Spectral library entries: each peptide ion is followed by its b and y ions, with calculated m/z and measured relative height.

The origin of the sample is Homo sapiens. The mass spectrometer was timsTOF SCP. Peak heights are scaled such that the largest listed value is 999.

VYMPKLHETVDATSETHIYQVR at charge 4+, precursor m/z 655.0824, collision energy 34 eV
263.14 833 = b2;
274.19 833 = y2;
283.16 721 = y4++;
402.25 537 = y3;
408.23 749 = y6++;
458.75 860 = y7++;
523.27 278 = y8++;
565.31 694 = y4;
566.79 675 = y9++;
617.31 481 = y10++;
619.33 916 = b5;
652.83 805 = y11++;
657.33 537 = b11++;
678.39 481 = y5;
692.85 749 = b12++;
710.35 953 = y12++;
743.37 472 = b13++;
759.88 490 = y13++;
810.40 462 = y14++;
815.45 527 = y6;
916.50 398 = y7;
943.46 314 = y16++;
1000.00 999 = y17++;
1045.54 83 = y8

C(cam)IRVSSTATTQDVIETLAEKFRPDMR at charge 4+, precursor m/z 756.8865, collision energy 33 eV
306.16 730 = y2;
438.22 988 = b8++;
475.26 685 = y7++;
488.75 909 = b9++;
518.24 573 = y4;
529.29 213 = b4;
575.30 999 = y9++;
603.30 415 = b11++;
660.81 550 = b12++;
682.36 808 = y11++;
703.36 618 = b6;
710.35 651 = b13++;
746.88 752 = y12++;
803.42 539 = y13++;
804.40 270 = b7;
831.41 494 = b15++;
852.96 831 = y14++;
875.44 797 = b8;
910.47 258 = y15++;
974.00 460 = b18++;
976.49 595 = b9

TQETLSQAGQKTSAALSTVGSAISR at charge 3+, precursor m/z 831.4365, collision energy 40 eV
230.11 588 = b2;
262.15 264 = y2;
267.16 455 = y5++;
359.16 264 = b3;
375.24 389 = y3;
439.24 294 = y9++;
446.27 624 = y4;
460.20 470 = b4;
533.30 470 = y5;
573.29 154 = b5;
590.33 999 = y6;
637.32 426 = b12++;
660.32 646 = b6;
680.84 73 = b13++;
689.39 360 = y7;
716.36 478 = b14++;
724.91 485 = y15++;
751.88 338 = b15++;
788.38 360 = b7;
790.44 485 = y8;
808.42 353 = b16++;
817.45 66 = y17++;
851.93 176 = b17++;
852.97 470 = y18++;
859.42 353 = b8;
877.47 309 = y9;
960.51 301 = y20++;
990.56 73 = y10;
1017.05 389 = y21++;
1044.50 279 = b10;
1061.59 287 = y11;
1132.10 470 = y23++;
1132.63 353 = y12;
1320.71 206 = y14;
1633.89 132 = y17

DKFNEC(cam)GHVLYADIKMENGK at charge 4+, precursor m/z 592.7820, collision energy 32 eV
244.13 330 = b2;
318.18 357 = y3;
353.68 371 = y6++;
391.20 402 = b3;
410.22 592 = y7++;
447.22 430 = y4;
467.74 267 = y8++;
494.70 122 = b8++;
503.26 289 = y9++;
505.24 226 = b4;
544.23 425 = b9++;
578.26 999 = y5;
584.79 538 = y10++;
600.78 362 = b10++;
641.33 357 = y11++;
682.31 633 = b11++;
706.36 203 = y6;
717.83 50 = b12++;
775.34 339 = b13++;
819.44 140 = y7;
831.88 335 = b14++;
851.34 258 = b7;
867.92 393 = y15++;
932.44 434 = y16++;
934.47 95 = y8;
988.39 54 = b8;
1005.50 145 = y9;
1168.57 63 = y10

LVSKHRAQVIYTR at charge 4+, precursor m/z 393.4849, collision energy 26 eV
276.17 853 = y2;
439.23 999 = y3;
460.77 932 = b8++;
510.31 460 = b9++;
552.31 393 = y4;
565.35 225 = b5;
572.32 797 = y9++;
636.37 606 = y10++

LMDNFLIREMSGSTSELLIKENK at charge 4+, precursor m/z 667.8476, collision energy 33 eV
245.13 321 = b2;
261.16 345 = y2;
360.16 244 = b3;
372.73 452 = y6++;
390.20 494 = y3;
429.28 701 = y7++;
518.29 999 = y4;
587.84 666 = y10++;
621.27 404 = b5;
631.38 399 = y5;
703.38 303 = y13++;
744.46 345 = y6;
847.44 577 = b7;
857.55 196 = y7;
906.42 65 = b16++;
911.47 291 = y16++;
986.59 166 = y8;
1024.56 107 = y18++;
1073.62 54 = y9

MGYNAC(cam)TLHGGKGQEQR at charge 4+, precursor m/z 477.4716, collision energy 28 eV
303.18 523 = y2;
352.13 504 = b3;
430.22 383 = y8++;
432.22 654 = y3;
498.75 598 = y9++;
560.28 243 = y4;
605.82 794 = y11++;
617.30 290 = y5;
685.83 999 = y12++;
721.35 392 = y13++;
745.40 616 = y6;
802.42 551 = y7;
859.44 345 = y8;
996.50 318 = y9

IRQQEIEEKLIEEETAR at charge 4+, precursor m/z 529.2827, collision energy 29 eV
246.16 987 = y2;
270.19 444 = b2;
347.20 579 = y3;
526.31 999 = b4;
605.29 469 = y5;
634.35 493 = b10++;
655.35 530 = b5;
734.33 765 = y6;
897.48 259 = b7

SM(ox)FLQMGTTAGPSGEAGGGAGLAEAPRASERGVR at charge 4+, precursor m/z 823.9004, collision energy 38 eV
235.07 999 = b2;
382.14 824 = b3;
495.23 443 = b4;
549.81 731 = y10++;
623.29 587 = b5;
649.85 618 = y12++;
703.38 350 = y6;
706.39 412 = y13++;
734.90 227 = y14++;
754.33 391 = b6;
770.42 690 = y15++;
774.42 639 = y7;
811.35 515 = b7;
855.95 690 = y18++;
891.47 237 = y19++;
1028.02 711 = y22++;
1076.55 278 = y23++;
1084.48 474 = b10